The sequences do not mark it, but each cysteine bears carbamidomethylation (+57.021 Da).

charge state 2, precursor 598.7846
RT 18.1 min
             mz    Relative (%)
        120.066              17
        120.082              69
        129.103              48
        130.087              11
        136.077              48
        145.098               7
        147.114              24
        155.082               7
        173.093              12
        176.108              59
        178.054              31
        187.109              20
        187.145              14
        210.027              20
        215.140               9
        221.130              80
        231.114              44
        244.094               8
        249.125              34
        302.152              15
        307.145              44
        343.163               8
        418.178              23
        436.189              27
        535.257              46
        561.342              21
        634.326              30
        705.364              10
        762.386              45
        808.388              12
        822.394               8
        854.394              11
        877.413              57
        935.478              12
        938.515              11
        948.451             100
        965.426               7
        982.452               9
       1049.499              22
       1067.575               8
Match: FTADGAVVECK
Confidence in the match: 0.99
Modified residues: only the fixed ones | Chemical formula: C51H81N13O18S | Precursor mass error: +0.3 ppm | Share of listed intensity explained: 71% | Bonds covered: 10 of 10 | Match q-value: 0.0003 | Source protein: Putative beta-lactamase-inhibitor-like PepSY-like domain-containing protein (KsCSTR_11970, Q1PYA3) | Taxon: Kuenenia stuttgartiensis
Peak annotations: imm(F) = 120.08, y1-H2O = 129.10, y1-NH3 = 130.09, internal TA-CO = 145.10, y1 = 147.11, internal TA-H2O = 155.08, internal TA = 173.09, a2 = 221.13, b2-H2O = 231.11, internal ADG = 244.09, b2 = 249.13, b3-H2O = 302.15, y2 = 307.15, internal DGAV = 343.16, y3-H2O = 418.18, y3 = 436.19, y4 = 535.26, y5 = 634.33, y6 = 705.36, y7 = 762.39, y8 = 877.41, y9 = 948.45, y10 = 1049.50

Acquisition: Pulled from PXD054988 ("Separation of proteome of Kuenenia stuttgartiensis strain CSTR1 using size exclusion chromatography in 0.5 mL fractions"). The analysed material came from Candidatus Kuenenia stuttgartensis. enzyme=trypsin. The instrument was Orbitrap Fusion, and the fragmentation method was HCD.